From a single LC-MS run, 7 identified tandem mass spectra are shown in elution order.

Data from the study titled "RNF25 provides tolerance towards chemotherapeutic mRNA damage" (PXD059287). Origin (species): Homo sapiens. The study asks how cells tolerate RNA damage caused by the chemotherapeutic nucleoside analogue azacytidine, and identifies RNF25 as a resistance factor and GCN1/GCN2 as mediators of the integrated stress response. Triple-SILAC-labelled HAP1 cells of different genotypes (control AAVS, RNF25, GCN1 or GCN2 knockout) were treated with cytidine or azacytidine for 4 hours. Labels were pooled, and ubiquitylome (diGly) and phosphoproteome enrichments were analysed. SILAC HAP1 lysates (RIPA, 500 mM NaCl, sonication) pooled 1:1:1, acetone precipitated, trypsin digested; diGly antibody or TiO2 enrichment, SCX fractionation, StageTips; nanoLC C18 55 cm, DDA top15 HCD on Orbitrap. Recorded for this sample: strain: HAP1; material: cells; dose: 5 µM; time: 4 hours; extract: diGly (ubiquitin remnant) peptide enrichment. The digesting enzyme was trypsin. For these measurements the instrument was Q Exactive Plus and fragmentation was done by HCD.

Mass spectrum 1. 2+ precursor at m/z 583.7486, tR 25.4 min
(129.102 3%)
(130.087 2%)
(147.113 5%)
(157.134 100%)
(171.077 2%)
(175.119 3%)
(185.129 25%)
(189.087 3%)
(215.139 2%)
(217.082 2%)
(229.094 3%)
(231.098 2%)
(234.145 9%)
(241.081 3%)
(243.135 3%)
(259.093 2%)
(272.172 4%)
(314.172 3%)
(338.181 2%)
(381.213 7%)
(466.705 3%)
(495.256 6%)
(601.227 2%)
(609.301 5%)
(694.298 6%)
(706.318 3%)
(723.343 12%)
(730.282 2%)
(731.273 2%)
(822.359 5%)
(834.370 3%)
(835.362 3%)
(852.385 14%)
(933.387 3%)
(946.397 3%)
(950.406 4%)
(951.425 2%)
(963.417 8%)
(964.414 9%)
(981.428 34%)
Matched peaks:
mz,ion
175.119,y1
338.181,y2
694.298,y4
822.359,y5
950.406,y6
217.082,b2
933.387,y6-NH3
189.087,a2
Peptide matches: {"TDQQC[+125.0477]QYR": "good"}
Protein match: Myb-related protein B (MYBL2, P10244)
Protein positions: 65-72
Probable second peptide in the scan: AIEENNNFSK (2+), giving y1 147.113, b2 185.129, y2 234.145, b3 314.172, y3 381.213, y4 495.256, y5 609.301, y6 723.343, y7 852.385, y8 981.428

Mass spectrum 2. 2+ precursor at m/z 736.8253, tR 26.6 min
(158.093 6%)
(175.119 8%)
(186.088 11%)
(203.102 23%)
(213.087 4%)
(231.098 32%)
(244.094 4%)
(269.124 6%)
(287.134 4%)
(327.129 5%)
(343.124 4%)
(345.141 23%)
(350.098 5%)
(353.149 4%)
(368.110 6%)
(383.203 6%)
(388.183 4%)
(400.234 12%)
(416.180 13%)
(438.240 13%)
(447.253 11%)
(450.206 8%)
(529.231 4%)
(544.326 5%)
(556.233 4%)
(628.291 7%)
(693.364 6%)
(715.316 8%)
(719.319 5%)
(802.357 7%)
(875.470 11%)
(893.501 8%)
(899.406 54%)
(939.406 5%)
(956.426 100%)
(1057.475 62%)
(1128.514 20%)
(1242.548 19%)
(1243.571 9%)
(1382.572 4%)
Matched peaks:
mz,ion
175.119,y1
400.234,y3
628.291,y4
715.316,y5
802.357,y6
899.406,y7
450.206,y7^2
956.426,y8
1057.475,y9
1128.514,y10
1242.548,y11
231.098,b2
345.141,b3
416.180,b4
158.093,y1-NH3
383.203,y3-NH3
939.406,y8-NH3
213.087,b2-H2O
327.129,b3-H2O
556.233,b6-H2O
203.102,a2
388.183,a4
186.088,int NA
244.094,int EN
269.124,int NAT-H2O
287.134,int NAT
Peptide matches: {"TENATGPSSC[+125.0477]PQR": "good"}
Protein match: PHD finger protein 12 (PHF12, Q96QT6)
Protein positions: 604-616

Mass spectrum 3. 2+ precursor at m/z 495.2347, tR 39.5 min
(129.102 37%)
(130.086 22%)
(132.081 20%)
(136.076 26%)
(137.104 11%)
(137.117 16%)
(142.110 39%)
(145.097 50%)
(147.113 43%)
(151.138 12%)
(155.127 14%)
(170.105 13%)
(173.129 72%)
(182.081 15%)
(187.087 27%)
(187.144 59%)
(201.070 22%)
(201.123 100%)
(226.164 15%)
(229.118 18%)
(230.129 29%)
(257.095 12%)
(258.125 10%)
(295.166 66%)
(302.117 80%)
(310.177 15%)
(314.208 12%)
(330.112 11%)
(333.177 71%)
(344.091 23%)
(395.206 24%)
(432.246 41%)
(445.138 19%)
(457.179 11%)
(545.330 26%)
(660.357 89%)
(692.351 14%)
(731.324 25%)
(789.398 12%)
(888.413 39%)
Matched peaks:
mz,ion
147.113,y1
333.177,y3
432.246,y4
545.330,y5
660.357,y6
888.413,y7
330.112,b2
445.138,b3
129.102,y1-H2O
130.086,y1-NH3
302.117,a2
457.179,int C[+125.0477]DL
Peptide matches: {"TC[+125.0477]DLVGEK": "good"}
Protein match: Cation-dependent mannose-6-phosphate receptor (M6PR, P20645)
Protein positions: 31-38

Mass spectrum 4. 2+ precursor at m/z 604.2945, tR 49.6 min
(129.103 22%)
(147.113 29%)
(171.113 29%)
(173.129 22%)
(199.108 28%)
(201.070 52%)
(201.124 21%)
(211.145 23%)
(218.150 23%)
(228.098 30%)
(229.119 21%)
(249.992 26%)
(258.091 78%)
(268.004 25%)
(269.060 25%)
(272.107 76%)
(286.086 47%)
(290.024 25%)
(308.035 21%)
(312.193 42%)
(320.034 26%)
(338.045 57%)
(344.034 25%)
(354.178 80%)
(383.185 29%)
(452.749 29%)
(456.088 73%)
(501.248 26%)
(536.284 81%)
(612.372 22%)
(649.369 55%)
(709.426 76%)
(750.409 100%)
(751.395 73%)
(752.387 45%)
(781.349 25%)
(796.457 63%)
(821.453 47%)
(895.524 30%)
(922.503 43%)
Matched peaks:
mz,ion
147.113,y1
218.150,y2
536.284,y5
649.369,y6
750.409,y7
821.453,y8
922.503,y9
286.086,b2
129.103,y1-H2O
201.124,y2-NH3
452.749,y9-H2O^2
258.091,a2
Peptide matches: {"GC[+125.0477]TATLGNFAK": "good"}
Protein match: Small ribosomal subunit protein uS5 (RPS2, P15880)
Protein positions: 228-238
Probable second peptide in the scan: TPLVSPPGPLTK (2+), giving b2 199.108, b3 312.193, y6 612.372, y7 709.426, y8 796.457, y9 895.524

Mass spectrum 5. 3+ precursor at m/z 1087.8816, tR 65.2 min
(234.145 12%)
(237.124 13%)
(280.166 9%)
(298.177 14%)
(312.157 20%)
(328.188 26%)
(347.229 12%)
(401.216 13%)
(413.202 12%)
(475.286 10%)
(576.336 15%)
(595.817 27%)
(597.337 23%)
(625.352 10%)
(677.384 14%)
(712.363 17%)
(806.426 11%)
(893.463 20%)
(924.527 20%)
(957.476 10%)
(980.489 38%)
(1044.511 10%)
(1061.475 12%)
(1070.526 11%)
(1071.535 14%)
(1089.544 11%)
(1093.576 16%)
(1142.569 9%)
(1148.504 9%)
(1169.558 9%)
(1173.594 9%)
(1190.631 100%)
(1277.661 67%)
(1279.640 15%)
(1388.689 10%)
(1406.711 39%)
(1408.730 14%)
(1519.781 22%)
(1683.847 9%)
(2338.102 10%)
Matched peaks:
mz,ion
234.145,y2
347.229,y3
475.286,y4
576.336,y5
677.384,y6
806.426,y7
893.463,y8
980.489,y9
1093.576,y10
1190.631,y11
595.817,y11^2
1277.661,y12
1406.711,y13
1519.781,y14
2338.102,y21
1169.558,y21^2
328.188,b3
625.352,b6
924.527,b8
1173.594,y11-NH3
1388.689,y13-H2O
280.166,int PVT-H2O
298.177,int PVT
312.157,int DPV
401.216,int TGK[+114.0429]
413.202,int DPVT
597.337,int PVTGK[+114.0429]
Peptide matches: {"VIDPVTGK[+114.0429]PC[+125.0477]AGTTYLESPLSSETTQLSK": "good"}
Protein match: Small ribosomal subunit protein uS17m (MRPS17, Q9Y2R5)
Protein positions: 91-119

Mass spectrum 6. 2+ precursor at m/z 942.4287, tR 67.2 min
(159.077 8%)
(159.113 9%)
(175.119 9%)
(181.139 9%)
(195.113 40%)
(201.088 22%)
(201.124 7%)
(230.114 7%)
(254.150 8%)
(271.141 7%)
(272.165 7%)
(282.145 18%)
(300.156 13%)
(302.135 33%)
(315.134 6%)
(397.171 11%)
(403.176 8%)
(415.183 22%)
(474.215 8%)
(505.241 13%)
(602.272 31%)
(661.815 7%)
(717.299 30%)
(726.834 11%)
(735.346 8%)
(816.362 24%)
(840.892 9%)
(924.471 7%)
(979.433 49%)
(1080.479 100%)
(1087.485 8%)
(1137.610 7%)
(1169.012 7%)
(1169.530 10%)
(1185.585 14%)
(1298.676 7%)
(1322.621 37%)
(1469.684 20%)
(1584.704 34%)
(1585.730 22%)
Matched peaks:
mz,ion
175.119,y1
403.176,y2
474.215,y3
602.272,y4
717.299,y5
816.362,y6
979.433,y7
1080.479,y8
1322.621,y9
661.815,y9^2
1469.684,y10
735.346,y10^2
1584.704,y11
201.088,b2
300.156,b3
415.183,b4
726.834,y10-NH3^2
282.145,b3-H2O
397.171,b4-H2O
302.135,int SVD
505.241,int DFK[+114.0429]
Peptide matches: {"[+42.0106]-ASVDFK[+114.0429]TYVDQAC[+125.0477]R": "good"}
Protein match: NTF2-related export protein 1 (NXT1, Q9UKK6)
Protein positions: 2-15

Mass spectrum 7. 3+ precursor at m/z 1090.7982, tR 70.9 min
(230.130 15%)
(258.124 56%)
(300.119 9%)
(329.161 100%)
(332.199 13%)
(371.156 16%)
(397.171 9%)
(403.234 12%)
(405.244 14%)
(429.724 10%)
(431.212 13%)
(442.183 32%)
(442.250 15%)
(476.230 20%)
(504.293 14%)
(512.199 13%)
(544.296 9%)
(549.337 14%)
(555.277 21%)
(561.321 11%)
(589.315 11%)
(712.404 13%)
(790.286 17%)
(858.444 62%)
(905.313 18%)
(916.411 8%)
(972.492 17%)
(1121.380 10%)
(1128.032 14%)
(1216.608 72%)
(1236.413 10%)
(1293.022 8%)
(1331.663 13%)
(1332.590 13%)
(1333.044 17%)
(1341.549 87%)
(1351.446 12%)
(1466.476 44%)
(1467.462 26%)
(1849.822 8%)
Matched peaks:
mz,ion
504.293,y3
858.444,y6
429.724,y6^2
972.492,y7
1216.608,y9
1293.022,y21^2
1341.549,y22^2
258.124,b2
329.161,b3
442.250,b4
589.315,b5
1333.044,y22-NH3^2
230.130,a2
561.321,a5
300.119,int PSD
332.199,int ALF
397.171,int PPSD
512.199,int PPSDD
Peptide matches: {"AWALFPPSDDYDDTDDDDPFNPQESK[+114.0429]R": "good"}
PTMs: a diglycine remnant of ubiquitin on K26
Chemical formula: C142H196N36O54
Bond coverage: 9 of 26
Protein match: Protein tweety homolog 1 (TTYH1, Q9H313)
Protein positions: 416-442
Residues whose order the peaks leave open: A1-W2, P7-D18, P19-F20, P22-E24, S25-R27